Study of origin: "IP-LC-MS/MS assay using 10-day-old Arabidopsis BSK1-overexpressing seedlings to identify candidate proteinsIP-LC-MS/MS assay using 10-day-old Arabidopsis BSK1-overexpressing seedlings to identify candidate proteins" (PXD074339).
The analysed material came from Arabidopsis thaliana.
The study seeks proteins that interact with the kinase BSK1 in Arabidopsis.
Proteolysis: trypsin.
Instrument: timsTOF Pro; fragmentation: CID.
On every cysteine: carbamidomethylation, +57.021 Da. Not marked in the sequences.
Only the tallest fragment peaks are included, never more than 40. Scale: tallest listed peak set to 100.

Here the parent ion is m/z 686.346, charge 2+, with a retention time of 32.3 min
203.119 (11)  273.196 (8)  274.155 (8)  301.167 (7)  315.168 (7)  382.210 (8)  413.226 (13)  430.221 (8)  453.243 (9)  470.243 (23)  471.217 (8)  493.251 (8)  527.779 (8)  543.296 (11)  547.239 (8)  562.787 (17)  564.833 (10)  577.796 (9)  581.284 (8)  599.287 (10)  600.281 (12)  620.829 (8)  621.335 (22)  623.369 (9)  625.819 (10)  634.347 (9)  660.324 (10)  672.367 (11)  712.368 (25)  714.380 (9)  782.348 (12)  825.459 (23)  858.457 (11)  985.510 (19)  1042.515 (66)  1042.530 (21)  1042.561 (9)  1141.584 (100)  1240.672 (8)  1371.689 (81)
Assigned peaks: 470.24 -> y4 | 599.29 -> y5 | 712.37 -> y6 | 825.46 -> y7 | 413.23 -> y7++ | 493.25 -> y8++ | 1042.52 -> y9 | 1141.58 -> y10 | 620.83 -> y11++ | 547.24 -> b5 | 660.32 -> b6 | 315.17 -> y3-H2O | 581.28 -> y5-H2O | 562.79 -> y10-NH3++ | 1371.69 -> precursor | 430.22 -> int(VGCL)
Peptide matches:
- MVVGCLIEHEGK [0.99]
Intensity explained: 62%
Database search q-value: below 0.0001
Precursor neutral mass: 1370.677 Da
Order taken from the database: H9-K12